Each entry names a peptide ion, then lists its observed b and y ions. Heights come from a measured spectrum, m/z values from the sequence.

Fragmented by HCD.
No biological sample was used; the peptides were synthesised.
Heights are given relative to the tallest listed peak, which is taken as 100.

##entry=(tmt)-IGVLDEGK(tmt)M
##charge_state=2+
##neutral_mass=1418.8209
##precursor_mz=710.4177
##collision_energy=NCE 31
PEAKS
  343.25 100.0 (b1)
  400.28 28.0 (b2)
  499.34 50.0 (b3)
  507.32 8.0 (y2)
  564.34 48.0 (y3)
  612.43 32.0 (b4)
  635.89 70.0 (b8²⁺)
  693.38 99.0 (y4)
  727.46 96.0 (b5)
  808.41 36.0 (y5)
  856.50 25.0 (b6)
  913.52 3.0 (b7)
  921.49 37.0 (y6)
  1020.56 7.0 (y7)
  1077.58 61.0 (y8)

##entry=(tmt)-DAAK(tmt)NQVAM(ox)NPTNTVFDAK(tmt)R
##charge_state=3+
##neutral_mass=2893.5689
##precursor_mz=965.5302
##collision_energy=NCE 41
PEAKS
  175.12 33.0 (y1)
  266.69 3.0 (y2²⁺)
  302.21 35.0 (y3²⁺)
  345.20 37.0 (b1)
  359.72 4.0 (y4²⁺)
  416.23 19.0 (b2)
  422.77 8.0 (b4²⁺)
  433.26 4.0 (y5²⁺)
  479.79 23.0 (b5²⁺)
  482.79 6.0 (y6²⁺)
  487.27 16.0 (b3)
  532.38 5.0 (y2)
  533.32 3.0 (y7²⁺)
  543.82 100.0 (b6²⁺)
  590.34 11.0 (y8²⁺)
  593.35 57.0 (b7²⁺)
  603.41 84.0 (y3)
  628.87 62.0 (b8²⁺)
  640.86 2.0 (y9²⁺)
  689.39 20.0 (y10²⁺)
  702.39 6.0 (b9²⁺)
  718.44 10.0 (y4)
  746.41 6.0 (y11²⁺)
  759.41 8.0 (b10²⁺)
  844.53 10.0 (b4)
  865.51 12.0 (y5)
  915.48 2.0 (b13²⁺)
  958.57 11.0 (b5)
  964.58 8.0 (y6)
  1065.63 5.0 (y7)
  1086.63 15.0 (b6)
  1179.67 9.0 (y8)
  1185.70 10.0 (b7)
  1256.74 7.0 (b8)
  1280.72 4.0 (y9)
  1360.74 4.0 (b19²⁺)
  1377.77 14.0 (y10)

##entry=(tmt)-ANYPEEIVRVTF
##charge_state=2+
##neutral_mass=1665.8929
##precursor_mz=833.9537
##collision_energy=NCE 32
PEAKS
  166.09 3.0 (y1)
  267.13 15.0 (y2)
  301.21 60.0 (b1)
  415.25 72.0 (b2)
  522.30 13.0 (y4)
  545.30 4.0 (y9²⁺)
  578.31 95.0 (b3)
  621.37 9.0 (y5)
  651.36 74.0 (b9²⁺)
  700.89 20.0 (b10²⁺)
  734.46 33.0 (y6)
  751.41 44.0 (b11²⁺)
  804.41 36.0 (b5)
  863.50 28.0 (y7)
  933.45 73.0 (b6)
  992.54 8.0 (y8)
  1046.54 40.0 (b7)
  1089.59 100.0 (y9)
  1145.60 19.0 (b8)
  1252.66 29.0 (y10)
  1366.70 40.0 (y11)

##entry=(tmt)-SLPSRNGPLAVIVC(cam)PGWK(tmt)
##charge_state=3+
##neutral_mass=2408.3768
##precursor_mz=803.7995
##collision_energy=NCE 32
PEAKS
  358.72 14.3 (y4²⁺)
  376.28 42.8 (y1)
  611.86 28.6 (b10²⁺)
  619.38 14.3 (y3)
  661.39 71.4 (b11²⁺)
  716.43 100.0 (y4)
  717.94 71.4 (b12²⁺)
  767.47 71.4 (b13²⁺)
  847.48 57.1 (b14²⁺)
  876.46 42.8 (y5)
  975.53 28.6 (y6)

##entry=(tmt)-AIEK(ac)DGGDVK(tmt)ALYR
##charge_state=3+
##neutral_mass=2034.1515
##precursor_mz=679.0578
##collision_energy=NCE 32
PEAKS
  175.12 17.0 (y1)
  301.21 10.0 (b1)
  338.18 3.0 (y2)
  414.29 7.0 (b2)
  451.27 2.0 (y3)
  489.82 47.0 (y6²⁺)
  522.30 3.0 (y4)
  529.27 2.0 (b8²⁺)
  543.33 11.0 (b3)
  547.33 2.0 (y7²⁺)
  575.84 3.0 (y8²⁺)
  604.35 100.0 (y9²⁺)
  661.87 4.0 (y10²⁺)
  713.44 5.0 (b4)
  746.92 11.0 (y11²⁺)
  757.43 8.0 (b10²⁺)
  792.95 13.0 (b11²⁺)
  811.44 6.0 (y12²⁺)
  828.47 41.0 (b5)
  849.50 11.0 (b12²⁺)
  867.98 9.0 (y13²⁺)
  931.03 12.0 (b13²⁺)
  942.51 4.0 (b7)
  978.63 3.0 (y6)
  1057.54 13.0 (b8)
  1207.70 2.0 (y9)

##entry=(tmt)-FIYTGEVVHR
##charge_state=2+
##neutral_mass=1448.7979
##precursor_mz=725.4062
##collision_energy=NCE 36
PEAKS
  175.12 76.0 (y1)
  312.18 13.0 (y2)
  377.24 62.0 (b1)
  411.25 7.0 (y3)
  490.32 43.0 (b2)
  510.31 27.0 (y4)
  638.35 2.0 (b9²⁺)
  639.36 3.0 (y5)
  653.39 27.0 (b3)
  696.38 18.0 (y6)
  754.43 17.0 (b4)
  797.43 25.0 (y7)
  811.46 18.0 (b5)
  940.50 100.0 (b6)
  960.49 67.0 (y8)
  1039.57 62.0 (b7)
  1073.57 55.0 (y9)
  1138.63 42.0 (b8)

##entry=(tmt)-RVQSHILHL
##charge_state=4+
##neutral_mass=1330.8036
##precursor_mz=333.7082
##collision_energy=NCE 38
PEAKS
  132.10 16.0 (y1)
  193.64 17.0 (b1²⁺)
  243.17 5.0 (b2²⁺)
  269.16 44.0 (y2)
  279.83 2.0 (b5³⁺)
  307.20 18.0 (b3²⁺)
  350.72 29.0 (b4²⁺)
  382.24 15.0 (y3)
  386.27 7.0 (b1)
  419.25 100.0 (b5²⁺)
  475.79 10.0 (b6²⁺)
  485.34 10.0 (b2)
  495.33 2.0 (y4)
  613.40 5.0 (b3)
  700.43 17.0 (b4)
  837.49 13.0 (b5)

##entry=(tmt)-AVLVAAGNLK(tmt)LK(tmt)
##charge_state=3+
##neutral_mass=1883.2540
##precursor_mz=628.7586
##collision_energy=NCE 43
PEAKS
  301.21 100.0 (b1)
  376.28 49.0 (y1)
  400.28 94.0 (b2)
  423.81 6.0 (y3²⁺)
  480.35 9.0 (y4²⁺)
  489.36 36.0 (y2)
  513.36 83.0 (b3)
  537.38 6.0 (y5²⁺)
  565.89 10.0 (y6²⁺)
  601.41 9.0 (y7²⁺)
  612.43 46.0 (b4)
  636.92 15.0 (y8²⁺)
  683.47 29.0 (b5)
  686.46 12.0 (y9²⁺)
  698.46 9.0 (b10²⁺)
  743.00 10.0 (y10²⁺)
  754.50 12.0 (b6)
  755.00 2.0 (b11²⁺)
  792.53 3.0 (y11²⁺)
  811.52 7.0 (b7)
  846.62 9.0 (y3)
  925.57 9.0 (b8)
  959.70 2.0 (y4)
  1038.65 4.0 (b9)
  1073.74 2.0 (y5)
  1130.77 6.0 (y6)
  1201.80 6.0 (y7)
  1272.84 9.0 (y8)
  1371.91 3.0 (y9)

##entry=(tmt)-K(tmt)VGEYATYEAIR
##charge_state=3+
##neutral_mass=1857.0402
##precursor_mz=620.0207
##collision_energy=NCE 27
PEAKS
  175.12 97.0 (y1)
  288.20 4.0 (y2)
  294.22 30.0 (b1²⁺)
  343.75 33.0 (b2²⁺)
  359.24 66.0 (y3)
  372.26 20.0 (b3²⁺)
  436.78 85.0 (b4²⁺)
  488.28 9.0 (y4)
  518.32 46.0 (b5²⁺)
  553.83 47.0 (b6²⁺)
  587.43 5.0 (b1)
  604.36 72.0 (b7²⁺)
  651.35 14.0 (y5)
  685.89 29.0 (b8²⁺)
  750.41 100.0 (b9²⁺)
  752.39 22.0 (y6)
  785.93 75.0 (b10²⁺)
  823.43 21.0 (y7)
  842.47 19.0 (b11²⁺)
  986.49 19.0 (y8)
  1115.54 3.0 (y9)
  1172.56 11.0 (y10)
  1271.63 5.0 (y11)

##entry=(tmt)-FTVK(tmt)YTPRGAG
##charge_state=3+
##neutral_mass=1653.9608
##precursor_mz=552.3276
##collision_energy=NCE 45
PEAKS
  147.08 14.0 (y2)
  204.10 4.0 (y3)
  360.20 6.0 (y4)
  377.24 58.0 (b1)
  457.25 57.0 (y5)
  467.81 100.0 (b4²⁺)
  478.29 60.0 (b2)
  539.81 6.0 (y8²⁺)
  549.34 46.0 (b5²⁺)
  558.30 14.0 (y6)
  577.35 28.0 (b3)
  589.35 9.0 (y9²⁺)
  599.87 21.0 (b6²⁺)
  639.87 11.0 (y10²⁺)
  648.39 5.0 (b7²⁺)
  1078.62 5.0 (y8)
  1177.69 2.0 (y9)
  1278.74 3.0 (y10)

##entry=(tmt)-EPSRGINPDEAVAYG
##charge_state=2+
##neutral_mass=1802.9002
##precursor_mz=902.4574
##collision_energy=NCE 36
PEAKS
  239.10 15.0 (y2)
  310.14 2.0 (y3)
  359.21 24.0 (b1)
  492.28 11.0 (b7²⁺)
  540.80 3.0 (b8²⁺)
  543.30 1.0 (b3)
  598.32 69.0 (b9²⁺)
  662.84 81.0 (b10²⁺)
  698.36 100.0 (b11²⁺)
  747.89 53.0 (b12²⁺)
  783.41 34.0 (b13²⁺)
  864.94 3.0 (b14²⁺)
  869.50 1.0 (b6)
  983.55 5.0 (b7)
  1195.63 6.0 (b9)
  1324.67 6.0 (b10)
  1395.71 6.0 (b11)
  1445.70 6.0 (y14)
  1494.78 2.0 (b12)

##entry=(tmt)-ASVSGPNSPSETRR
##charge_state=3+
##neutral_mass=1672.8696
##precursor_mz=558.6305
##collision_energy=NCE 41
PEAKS
  166.11 2.0 (y2²⁺)
  175.12 43.0 (y1)
  216.64 12.0 (y3²⁺)
  281.16 1.0 (y4²⁺)
  301.21 14.0 (b1)
  324.67 1.0 (y5²⁺)
  331.22 1.0 (y2)
  373.20 20.0 (y6²⁺)
  388.24 36.0 (b2)
  416.72 10.0 (y7²⁺)
  432.27 6.0 (y3)
  487.31 34.0 (b3)
  522.27 6.0 (y9²⁺)
  550.78 7.0 (y10²⁺)
  561.31 2.0 (y4)
  574.34 46.0 (b4)
  594.29 6.0 (y11²⁺)
  631.36 100.0 (b5)
  643.83 1.0 (y12²⁺)
  648.34 7.0 (y5)
  687.34 7.0 (y13²⁺)
  745.40 15.0 (y6)
  750.39 9.0 (b13²⁺)
  832.43 4.0 (y7)
  842.46 13.0 (b7)
  946.47 2.0 (y8)
  1187.58 3.0 (y11)
  1343.66 1.0 (b12)

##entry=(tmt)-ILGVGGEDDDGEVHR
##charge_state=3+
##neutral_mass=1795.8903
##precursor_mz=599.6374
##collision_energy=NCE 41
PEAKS
  156.59 1.0 (y2²⁺)
  175.12 30.0 (y1)
  206.13 2.0 (y3²⁺)
  299.16 3.0 (y5²⁺)
  312.18 18.0 (y2)
  343.25 28.0 (b1)
  356.67 1.0 (y6²⁺)
  411.25 19.0 (y3)
  456.34 23.0 (b2)
  513.36 100.0 (b3)
  540.29 5.0 (y4)
  597.31 36.0 (y5)
  612.43 19.0 (b4)
  669.45 16.0 (b5)
  712.34 18.0 (y6)
  726.47 16.0 (b6)
  827.36 12.0 (y7)
  855.51 3.0 (b7)
  942.39 11.0 (y8)
  970.54 2.0 (b8)
  1071.43 1.0 (y9)
  1128.46 1.0 (y10)
  1185.48 3.0 (y11)

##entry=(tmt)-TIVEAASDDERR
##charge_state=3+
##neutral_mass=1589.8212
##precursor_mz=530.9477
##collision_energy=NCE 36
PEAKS
  175.12 65.0 (y1)
  230.63 100.0 (y3²⁺)
  288.15 76.0 (y4²⁺)
  331.22 24.0 (b1)
  345.66 7.0 (y5²⁺)
  389.18 11.0 (y6²⁺)
  424.70 7.0 (y7²⁺)
  444.30 55.0 (b2)
  460.22 45.0 (y8²⁺)
  524.74 7.0 (y9²⁺)
  543.37 57.0 (b3)
  574.27 11.0 (y10²⁺)
  575.29 10.0 (y4)
  630.81 15.0 (y11²⁺)
  672.41 93.0 (b4)
  690.32 4.0 (y5)
  708.86 23.0 (b11²⁺)
  743.45 48.0 (b5)
  777.35 9.0 (y6)
  814.49 15.0 (b6)
  848.39 5.0 (y7)
  901.52 3.0 (b7)
  919.42 4.0 (y8)
  1016.55 21.0 (b8)
  1048.47 3.0 (y9)
  1131.57 24.0 (b9)
  1260.62 9.0 (y11)